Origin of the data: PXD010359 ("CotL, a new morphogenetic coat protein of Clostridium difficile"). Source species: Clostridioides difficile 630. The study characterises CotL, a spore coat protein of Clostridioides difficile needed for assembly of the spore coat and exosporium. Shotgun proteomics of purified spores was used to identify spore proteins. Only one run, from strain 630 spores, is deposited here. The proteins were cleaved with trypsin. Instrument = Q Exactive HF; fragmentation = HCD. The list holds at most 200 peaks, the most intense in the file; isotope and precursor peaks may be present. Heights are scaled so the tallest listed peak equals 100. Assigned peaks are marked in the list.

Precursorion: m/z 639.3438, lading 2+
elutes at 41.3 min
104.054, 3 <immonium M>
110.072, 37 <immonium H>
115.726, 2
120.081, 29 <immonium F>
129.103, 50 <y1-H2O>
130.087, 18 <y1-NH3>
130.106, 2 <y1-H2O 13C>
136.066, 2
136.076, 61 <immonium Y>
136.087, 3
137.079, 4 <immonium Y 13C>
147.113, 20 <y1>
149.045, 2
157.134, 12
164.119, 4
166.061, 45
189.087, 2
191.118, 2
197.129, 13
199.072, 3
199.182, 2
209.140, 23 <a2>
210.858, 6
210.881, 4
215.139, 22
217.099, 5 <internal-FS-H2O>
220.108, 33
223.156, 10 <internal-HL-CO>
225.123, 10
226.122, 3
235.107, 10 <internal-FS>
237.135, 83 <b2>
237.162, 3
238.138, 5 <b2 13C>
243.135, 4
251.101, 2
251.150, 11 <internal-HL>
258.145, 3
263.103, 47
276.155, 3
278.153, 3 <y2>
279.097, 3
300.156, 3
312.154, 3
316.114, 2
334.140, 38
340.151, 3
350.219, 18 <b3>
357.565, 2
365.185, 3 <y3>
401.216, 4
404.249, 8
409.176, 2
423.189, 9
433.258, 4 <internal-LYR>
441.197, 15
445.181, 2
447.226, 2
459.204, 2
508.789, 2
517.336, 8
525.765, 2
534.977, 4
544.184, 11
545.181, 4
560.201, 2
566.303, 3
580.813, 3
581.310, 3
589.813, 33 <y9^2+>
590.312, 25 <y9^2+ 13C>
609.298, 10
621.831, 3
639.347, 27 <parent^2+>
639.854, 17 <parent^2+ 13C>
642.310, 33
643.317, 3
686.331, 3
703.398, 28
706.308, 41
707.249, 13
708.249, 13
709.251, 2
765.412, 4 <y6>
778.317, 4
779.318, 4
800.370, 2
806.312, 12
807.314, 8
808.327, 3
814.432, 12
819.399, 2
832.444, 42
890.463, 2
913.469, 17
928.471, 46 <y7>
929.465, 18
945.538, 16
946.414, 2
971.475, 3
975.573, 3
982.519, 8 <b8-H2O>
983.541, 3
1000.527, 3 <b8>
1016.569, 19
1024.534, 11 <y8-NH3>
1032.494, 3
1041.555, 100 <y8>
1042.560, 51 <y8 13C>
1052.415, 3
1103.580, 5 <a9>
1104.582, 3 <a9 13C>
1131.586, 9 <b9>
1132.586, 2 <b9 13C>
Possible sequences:
1. VHLYRPFSMK (confidence 0.99)
PTMs: none
Calculated monoisotopic mass: 1276.6750 Da
Precursor error: -1.6 ppm
Explained intensity: 51%
Bonds covered: 7 of 9
Neutral mass: 1276.673 Da
Likely co-fragmented peptide: FDAIEGELKEK, 2+, precursor 639.83. Ions: b2 at 263.103; y2 at 276.155; b3 at 334.140; y3 at 404.249; b4 at 447.226; y4 at 517.336; y6 at 703.398; y7 at 832.444; y9 at 1016.569